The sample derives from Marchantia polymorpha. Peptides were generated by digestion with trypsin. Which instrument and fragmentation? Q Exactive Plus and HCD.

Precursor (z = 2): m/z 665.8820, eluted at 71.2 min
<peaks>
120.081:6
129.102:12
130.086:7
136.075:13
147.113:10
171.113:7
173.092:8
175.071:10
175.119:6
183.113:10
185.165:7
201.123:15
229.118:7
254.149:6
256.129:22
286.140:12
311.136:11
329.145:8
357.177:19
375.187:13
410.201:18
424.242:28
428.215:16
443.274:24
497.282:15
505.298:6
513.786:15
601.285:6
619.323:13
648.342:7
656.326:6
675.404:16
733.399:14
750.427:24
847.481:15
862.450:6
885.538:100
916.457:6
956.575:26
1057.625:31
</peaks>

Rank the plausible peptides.
SSVTAPIGLATSVK, probability 99%

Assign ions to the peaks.
129.102,y1-H2O
130.086,y1-NH3
147.113,y1
171.113,int IG
173.092,int TA
175.071,b2
183.113,int VT-H2O
201.123,int VT
256.129,b3-H2O
357.177,b4-H2O
375.187,b4
428.215,b5-H2O
443.274,y9++
505.298,y5
675.404,y7
885.538,y9
956.575,y10
1057.625,y11

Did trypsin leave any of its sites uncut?
It has none.

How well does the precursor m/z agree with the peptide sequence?
Expected m/z 665.8825; deviation -0.7 ppm.